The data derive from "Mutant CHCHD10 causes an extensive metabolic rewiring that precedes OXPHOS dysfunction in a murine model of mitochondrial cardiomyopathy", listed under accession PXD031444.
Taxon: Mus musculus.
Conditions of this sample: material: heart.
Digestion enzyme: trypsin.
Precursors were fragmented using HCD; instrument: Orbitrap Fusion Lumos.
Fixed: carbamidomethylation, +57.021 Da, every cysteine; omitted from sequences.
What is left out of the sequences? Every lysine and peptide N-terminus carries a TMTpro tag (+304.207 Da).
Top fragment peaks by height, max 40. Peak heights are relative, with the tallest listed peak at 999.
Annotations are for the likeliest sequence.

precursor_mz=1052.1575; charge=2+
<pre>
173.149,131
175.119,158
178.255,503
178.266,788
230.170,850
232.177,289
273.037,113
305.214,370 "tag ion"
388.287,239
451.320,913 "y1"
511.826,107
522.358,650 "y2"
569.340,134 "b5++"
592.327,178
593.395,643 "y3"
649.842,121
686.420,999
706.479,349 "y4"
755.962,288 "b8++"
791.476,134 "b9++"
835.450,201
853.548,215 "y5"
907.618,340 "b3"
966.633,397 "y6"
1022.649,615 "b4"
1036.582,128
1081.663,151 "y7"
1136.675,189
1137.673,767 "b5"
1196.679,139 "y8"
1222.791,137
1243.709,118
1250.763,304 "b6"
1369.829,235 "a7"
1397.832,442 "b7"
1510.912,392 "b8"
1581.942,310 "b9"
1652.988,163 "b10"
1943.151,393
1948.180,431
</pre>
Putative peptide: GLKDDLFLAAK
Conf.: 99%
PTMs: only the fixed ones
Error: +4.0 ppm
Share of listed intensity explained: 57%
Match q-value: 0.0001
Protein's organism: Mus musculus
Observed mass: 2102.300 Da
Order not fixed by the main ion series: G1-K3